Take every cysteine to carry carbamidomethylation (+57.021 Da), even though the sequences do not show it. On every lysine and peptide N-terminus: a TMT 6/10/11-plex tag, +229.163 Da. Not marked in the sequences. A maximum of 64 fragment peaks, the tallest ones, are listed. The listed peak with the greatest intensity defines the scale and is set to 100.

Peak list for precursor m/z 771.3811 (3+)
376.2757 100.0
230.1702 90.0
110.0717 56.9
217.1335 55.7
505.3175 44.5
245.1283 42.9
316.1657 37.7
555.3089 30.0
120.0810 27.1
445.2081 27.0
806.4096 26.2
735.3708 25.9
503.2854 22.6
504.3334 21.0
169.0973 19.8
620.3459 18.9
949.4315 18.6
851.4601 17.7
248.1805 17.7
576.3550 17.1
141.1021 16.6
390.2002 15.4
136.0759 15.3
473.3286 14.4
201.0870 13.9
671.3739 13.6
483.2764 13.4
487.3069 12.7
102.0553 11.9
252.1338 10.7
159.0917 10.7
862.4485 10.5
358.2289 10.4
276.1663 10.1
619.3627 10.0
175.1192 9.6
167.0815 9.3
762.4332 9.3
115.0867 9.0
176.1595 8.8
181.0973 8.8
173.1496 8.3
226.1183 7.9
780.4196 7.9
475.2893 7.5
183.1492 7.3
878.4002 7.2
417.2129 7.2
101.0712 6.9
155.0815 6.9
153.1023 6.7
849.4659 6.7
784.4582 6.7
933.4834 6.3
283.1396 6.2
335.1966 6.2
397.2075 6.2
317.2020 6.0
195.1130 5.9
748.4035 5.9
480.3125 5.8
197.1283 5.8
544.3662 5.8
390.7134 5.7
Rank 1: QQS[Phospho]PQAPFAELADDEK
Reliability: 0.99
Chemical formula: C92[13C]8H157N22[15N]2O36P
Matched intensity: 47%
Cleavages seen: 8 of 15
Observed mass: 2311.121 Da
Peaks accounted for: [(376.2757, "y1+"), (505.3175, "y2+"), (620.3459, "y3+"), (735.3708, "y4+"), (806.4096, "y5+"), (358.2289, "b1+"), (878.4002, "b5+"), (949.4315, "b6+"), (487.3069, "y2-H2O+"), (555.3089, "b3-H3PO4+"), (780.4196, "b5-H3PO4+"), (851.4601, "b6-H3PO4+"), (316.1657, "internal-APF"), (445.2081, "internal-PFAE"), (101.0712, "Q immonium"), (102.0553, "E immonium"), (120.0810, "F immonium"), (230.1702, "cleaved tag")]

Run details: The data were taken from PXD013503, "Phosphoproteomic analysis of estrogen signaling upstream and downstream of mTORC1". Taxon: Homo sapiens. The measurements were made on Q Exactive.